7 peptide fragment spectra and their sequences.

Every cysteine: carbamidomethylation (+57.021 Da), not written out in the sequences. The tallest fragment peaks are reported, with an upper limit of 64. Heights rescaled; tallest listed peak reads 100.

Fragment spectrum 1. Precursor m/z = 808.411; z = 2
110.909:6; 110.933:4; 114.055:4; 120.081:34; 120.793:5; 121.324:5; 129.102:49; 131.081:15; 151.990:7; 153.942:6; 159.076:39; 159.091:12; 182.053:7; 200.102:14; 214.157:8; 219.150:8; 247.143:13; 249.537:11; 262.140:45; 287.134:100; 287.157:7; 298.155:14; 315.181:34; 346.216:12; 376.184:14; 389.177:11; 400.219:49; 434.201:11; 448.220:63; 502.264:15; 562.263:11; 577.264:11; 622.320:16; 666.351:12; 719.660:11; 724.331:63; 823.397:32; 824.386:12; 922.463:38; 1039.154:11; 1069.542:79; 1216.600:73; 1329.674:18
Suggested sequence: SAQLFFVVFEWKD, 0.99
Modifications: none; Chemical formula: C80H110N16O20; Stretches of unproven order: S1-A2, K12-D13
Annotation: 287.134 b3, 1069.542 y8, 1216.600 y9, 724.331 y5, 448.220 y3, 400.219 b4, 262.140 y2, 159.076 b2, 922.463 y7, 120.081 immonium F, 315.181 int WK, 823.397 y6, 1329.674 y10, 131.081 a2, 376.184 int VFE, 200.102 int AQ, 247.143 int FV, 159.091 immonium W, 577.264 y4, 562.263 int VFEW, 219.150 int FV-CO

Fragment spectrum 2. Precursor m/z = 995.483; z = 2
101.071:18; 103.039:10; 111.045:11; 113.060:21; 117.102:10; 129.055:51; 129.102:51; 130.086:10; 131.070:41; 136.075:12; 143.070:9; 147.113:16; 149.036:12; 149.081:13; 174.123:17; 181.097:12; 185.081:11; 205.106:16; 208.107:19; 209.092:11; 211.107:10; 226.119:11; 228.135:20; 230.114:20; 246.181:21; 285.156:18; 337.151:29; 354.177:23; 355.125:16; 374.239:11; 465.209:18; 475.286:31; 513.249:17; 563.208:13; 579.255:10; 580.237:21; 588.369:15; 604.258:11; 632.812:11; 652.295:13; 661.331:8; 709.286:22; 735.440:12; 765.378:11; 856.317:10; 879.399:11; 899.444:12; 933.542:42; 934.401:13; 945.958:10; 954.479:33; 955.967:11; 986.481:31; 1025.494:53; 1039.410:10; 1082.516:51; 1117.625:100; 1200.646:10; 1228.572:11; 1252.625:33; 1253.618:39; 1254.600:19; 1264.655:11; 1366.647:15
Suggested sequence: QPQQDEM[Oxidation]PSPTFLTQVK, 0.99
Modifications: oxidation on M7; Chemical formula: C86H136N22O30S; Stretches of unproven order: Q1-P2, Q4-E6, P8-S9, P10-T11
Annotation: 1117.625 y10, 129.102 y1-H2O, 933.542 y8, 475.286 y4, 986.481 precursor-H2O(2+), 337.151 b3-NH3, 354.177 b3, 580.237 b5-NH3, 246.181 y2, 208.107 b2-H2O, 101.071 a1, 465.209 b4-NH3, 147.113 y1, 588.369 y5, 735.440 y6, 226.119 b2, 209.092 b2-NH3, 1264.655 y11, 374.239 y3, 130.086 y1-NH3, 579.255 b5-H2O, 1039.410 b9-H2O, 856.317 b7-NH3

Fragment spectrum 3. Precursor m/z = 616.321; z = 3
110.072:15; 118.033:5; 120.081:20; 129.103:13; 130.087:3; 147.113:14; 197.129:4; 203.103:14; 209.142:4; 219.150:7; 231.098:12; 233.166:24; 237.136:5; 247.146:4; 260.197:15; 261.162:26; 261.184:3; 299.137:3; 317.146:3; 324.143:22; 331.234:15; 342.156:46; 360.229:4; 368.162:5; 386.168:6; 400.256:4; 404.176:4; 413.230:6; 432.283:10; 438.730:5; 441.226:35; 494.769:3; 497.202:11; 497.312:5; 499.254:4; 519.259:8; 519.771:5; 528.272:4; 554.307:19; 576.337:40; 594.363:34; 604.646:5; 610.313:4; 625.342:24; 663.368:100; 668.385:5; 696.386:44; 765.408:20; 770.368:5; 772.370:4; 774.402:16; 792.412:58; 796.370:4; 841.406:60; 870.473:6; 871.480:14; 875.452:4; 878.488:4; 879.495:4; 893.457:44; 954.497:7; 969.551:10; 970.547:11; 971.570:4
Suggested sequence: [Acetyl]-FHVIAACLTESGSTALK, 0.98
Modifications: acetylation on the N-terminus; Chemical formula: C81H131N21O26S; Stretches of unproven order: F1-C7, G12-S13
Annotation: 663.368 y7, 841.406 b7, 792.412 y8, 893.457 y9, 576.337 y6, 120.081 immonium F, 774.402 y8-H2O, 331.234 y3, 260.197 y2, 110.072 immonium H, 147.113 y1, 203.103 int TE-CO, 129.103 y1-H2O, 231.098 int TE, 432.283 y4, 954.497 b8, 237.136 int HV, 875.452 y9-H2O, 610.313 precursor-H2O(3+), 528.272 b9(2+), 209.142 int HV-CO, 494.769 y10-H2O(2+), 130.087 y1-NH3, 317.146 int GSTA

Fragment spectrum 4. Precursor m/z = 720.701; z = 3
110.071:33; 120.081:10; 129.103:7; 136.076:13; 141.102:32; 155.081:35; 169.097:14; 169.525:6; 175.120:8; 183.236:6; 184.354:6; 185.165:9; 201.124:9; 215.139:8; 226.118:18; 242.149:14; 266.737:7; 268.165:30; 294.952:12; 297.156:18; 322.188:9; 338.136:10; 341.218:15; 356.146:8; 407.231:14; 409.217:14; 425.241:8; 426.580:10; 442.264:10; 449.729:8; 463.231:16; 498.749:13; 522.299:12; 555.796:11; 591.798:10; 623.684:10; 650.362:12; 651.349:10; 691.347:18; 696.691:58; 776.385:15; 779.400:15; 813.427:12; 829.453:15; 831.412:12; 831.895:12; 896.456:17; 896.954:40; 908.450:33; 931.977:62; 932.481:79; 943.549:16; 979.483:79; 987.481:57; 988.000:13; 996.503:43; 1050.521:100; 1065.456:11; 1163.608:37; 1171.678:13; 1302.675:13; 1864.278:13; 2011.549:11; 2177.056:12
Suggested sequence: APQALQSYHLAAEEQLSFR as its M+1 isotope, 0.90
Modifications: none; Chemical formula: C96H147N27O30; Stretches of unproven order: L5-H9
Annotation: 1050.521 y9, 979.483 y8, 932.481 y16(2+) iso1, 931.977 y16(2+), 696.691 y18(3+), 987.481 y17-NH3(2+), 896.954 y15(2+) iso1, 1163.608 y10, 908.450 y7, 110.071 immonium H, 141.102 a2, 226.118 int PQ, 297.156 b3, 896.456 y15(2+), 779.400 y6, 169.097 b2, 409.217 y3, 242.149 int LQ, 136.076 immonium Y, 498.749 b9(2+), 650.362 y5, 522.299 y4, 120.081 immonium F, 322.188 y2, 201.124 int LS, 175.120 y1

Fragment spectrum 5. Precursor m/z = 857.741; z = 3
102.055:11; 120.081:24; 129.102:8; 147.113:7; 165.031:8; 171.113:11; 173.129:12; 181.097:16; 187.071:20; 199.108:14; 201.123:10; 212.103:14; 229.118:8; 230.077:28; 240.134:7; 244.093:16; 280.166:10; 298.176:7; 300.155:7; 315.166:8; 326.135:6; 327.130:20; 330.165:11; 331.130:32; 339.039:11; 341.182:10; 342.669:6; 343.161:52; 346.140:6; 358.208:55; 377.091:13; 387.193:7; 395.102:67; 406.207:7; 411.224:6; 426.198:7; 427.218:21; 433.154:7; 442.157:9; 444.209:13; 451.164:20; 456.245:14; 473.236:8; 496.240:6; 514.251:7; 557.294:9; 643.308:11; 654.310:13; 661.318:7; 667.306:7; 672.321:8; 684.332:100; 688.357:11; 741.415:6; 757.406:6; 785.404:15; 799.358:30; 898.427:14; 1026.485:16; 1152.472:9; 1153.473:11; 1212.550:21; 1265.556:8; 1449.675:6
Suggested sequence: [Carbamyl]-GSLGEVPTVESFLGEGAVDPNDPNK, 0.90
Modifications: carbamylation on the N-terminus; Chemical formula: C110H171N29O42; Stretches of unproven order: G1-L13, G14-E15, G16-A17, P20-N21, P23-N24
Annotation: 684.332 y6, 358.208 y3, 343.161 int GAVD, 799.358 y7, 120.081 immonium F, 427.218 int EVPT, 1212.550 y12, 327.130 int DPN, 1026.485 y10, 244.093 int GEG, 898.427 y8, 654.310 y13-H2O(2+), 330.165 int TVE, 102.055 immonium E, 341.182 y3-NH3, 280.166 int VPT-H2O, 442.157 int DPND, 129.102 y1-H2O, 473.236 y4, 667.306 y6-NH3, 147.113 y1, 514.251 int PTVES, 300.155 int LGE, 426.198 int VDPN, 298.176 int VPT, 661.318 int PTVESF, 342.669 y6(2+)

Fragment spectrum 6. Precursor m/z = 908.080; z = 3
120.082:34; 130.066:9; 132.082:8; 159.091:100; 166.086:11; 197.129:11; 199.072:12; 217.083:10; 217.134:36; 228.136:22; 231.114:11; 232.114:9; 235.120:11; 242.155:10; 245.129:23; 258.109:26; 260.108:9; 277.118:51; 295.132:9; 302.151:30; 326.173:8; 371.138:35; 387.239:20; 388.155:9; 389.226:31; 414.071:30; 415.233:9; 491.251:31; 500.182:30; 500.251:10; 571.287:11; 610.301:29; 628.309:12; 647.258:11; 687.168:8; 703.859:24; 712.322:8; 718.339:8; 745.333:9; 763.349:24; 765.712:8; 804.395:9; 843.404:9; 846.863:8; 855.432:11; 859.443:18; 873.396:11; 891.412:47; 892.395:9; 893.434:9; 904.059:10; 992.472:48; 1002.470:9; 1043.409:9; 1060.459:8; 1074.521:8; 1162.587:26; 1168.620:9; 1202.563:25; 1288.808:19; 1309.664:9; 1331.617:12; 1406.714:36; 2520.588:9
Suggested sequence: QMQEFVQWLNSEEAM[Oxidation]NLHPVEF, 0.99
Modifications: oxidation on M15; Chemical formula: C121H176N30O38S2; Stretches of unproven order: Q1-M2, Q3-V6, W8-S11, E13-A14, N16-L17, P19-V20
Annotation: 159.091 immonium W, 277.118 y2-H2O, 891.412 b7, 371.138 b3-NH3, 120.082 immonium F, 491.251 y4, 500.182 b4-NH3, 610.301 y5-H2O, 258.109 int QE, 1202.563 y10, 763.349 b6, 228.136 int VQ, 199.072 int SE-H2O, 628.309 y5, 1331.617 y11, 855.432 y7, 166.086 y1, 197.129 int PV, 647.258 b5-NH3, 873.396 b7-H2O, 235.120 int HP, 217.083 int SE, 745.333 b6-H2O, 260.108 b2, 232.114 a2, 1002.470 y8, 295.132 y2, 326.173 int PVE, 1060.459 b8-NH3

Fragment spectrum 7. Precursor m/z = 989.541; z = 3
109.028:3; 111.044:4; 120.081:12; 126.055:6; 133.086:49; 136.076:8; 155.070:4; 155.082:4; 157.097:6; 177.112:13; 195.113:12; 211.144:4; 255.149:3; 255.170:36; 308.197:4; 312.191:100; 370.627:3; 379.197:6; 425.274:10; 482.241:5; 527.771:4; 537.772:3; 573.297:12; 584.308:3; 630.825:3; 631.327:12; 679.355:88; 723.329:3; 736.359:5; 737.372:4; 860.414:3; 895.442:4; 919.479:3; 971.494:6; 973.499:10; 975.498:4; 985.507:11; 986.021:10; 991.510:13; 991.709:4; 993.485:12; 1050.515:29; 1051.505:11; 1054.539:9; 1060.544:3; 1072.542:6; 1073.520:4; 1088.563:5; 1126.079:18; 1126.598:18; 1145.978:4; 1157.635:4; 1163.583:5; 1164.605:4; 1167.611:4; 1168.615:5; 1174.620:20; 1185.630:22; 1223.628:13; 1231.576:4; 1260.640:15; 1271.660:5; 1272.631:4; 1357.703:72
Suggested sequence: [Acetyl]-LVGLPPPPPSPPGFTLPPLGGSLGAGTSTSR, 0.90
Modifications: acetylation on the N-terminus; Chemical formula: C136H216N34O40; Stretches of unproven order: L1-V2, P8-S10, P11-L16, G21-L23, G24-R31
Annotation: 312.191 b3, 679.355 y15(2+), 1357.703 y15, 255.170 b2, 1050.515 y12, 1174.620 y25(2+), 1126.079 y24(2+), 1260.640 y14, 573.297 y13-H2O(2+), 120.081 immonium F, 993.485 y11, 195.113 int PP, 985.507 y21(2+), 425.274 b4, 157.097 int VG, 379.197 int PPPS, 1163.583 y13, 1271.660 y27(2+), 736.359 y8, 211.144 int LP, 308.197 int LPP, 155.082 int PG, 975.498 y11-H2O, 630.825 y14(2+)

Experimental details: Biological source: Homo sapiens. Peptide fragmentation: HCD.